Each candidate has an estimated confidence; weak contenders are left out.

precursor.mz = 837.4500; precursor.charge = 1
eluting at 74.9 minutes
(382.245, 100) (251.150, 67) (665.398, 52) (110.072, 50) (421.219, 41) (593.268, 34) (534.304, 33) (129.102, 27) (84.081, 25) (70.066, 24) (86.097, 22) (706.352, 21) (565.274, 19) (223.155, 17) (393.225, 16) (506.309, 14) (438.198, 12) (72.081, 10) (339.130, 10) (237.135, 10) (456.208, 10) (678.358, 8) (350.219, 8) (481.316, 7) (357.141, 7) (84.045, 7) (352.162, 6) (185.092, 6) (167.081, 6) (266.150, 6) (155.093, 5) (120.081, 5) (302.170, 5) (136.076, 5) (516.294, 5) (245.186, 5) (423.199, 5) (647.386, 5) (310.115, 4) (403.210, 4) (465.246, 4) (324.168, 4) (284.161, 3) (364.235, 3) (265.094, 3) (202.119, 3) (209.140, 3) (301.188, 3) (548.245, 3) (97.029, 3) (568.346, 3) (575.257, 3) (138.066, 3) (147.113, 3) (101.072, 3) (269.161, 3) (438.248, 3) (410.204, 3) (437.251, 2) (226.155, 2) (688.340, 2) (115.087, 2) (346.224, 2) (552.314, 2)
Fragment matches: y3 (382.245), int. HL (251.150), y6 (665.398), imm. H (110.072), int. PSVH (421.219), b6 (593.268), int. PSVHL (534.304), imm. P (70.066), imm. L/I (86.097), b7 (706.352), a6 (565.274), int. HL-CO (223.155), b5-H2O (438.198), imm. V (72.081), b4-H2O (339.130), int. VH (237.135), b5 (456.208), a7 (678.358), int. VHL (350.219), y4 (481.316), b4 (357.141), int. PS (185.092), int. PS-H2O (167.081), int. PSV-H2O (266.150), y2 (245.186), y6-H2O (647.386), int. SVH (324.168), int. PSV (284.161), y3-H2O (364.235), int. VH-CO (209.140), y5 (568.346), b6-H2O (575.257), int. SVHL (437.251), b7-H2O (688.340)
Candidates:
1. GDPSVHLL, probability 0.99
Modifications: none; Chemical formula: C37H60N10O12; Intensity explained: 77%; Cleavages seen: 6 of 7; Organism: Homo sapiens; Stretches of unproven order: G1-D2

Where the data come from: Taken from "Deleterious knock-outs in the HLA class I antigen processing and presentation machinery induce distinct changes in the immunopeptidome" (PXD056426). The sample derives from Homo sapiens. Sample conditions: strain: HAP1; material: cultured cells; extract: HLA class I immunopeptides (W6/32 immunoprecipitation). The peptides under study were measured in the absence of a protease digestion step. Fragmentation was carried out by HCD, with Q Exactive HF as the instrument.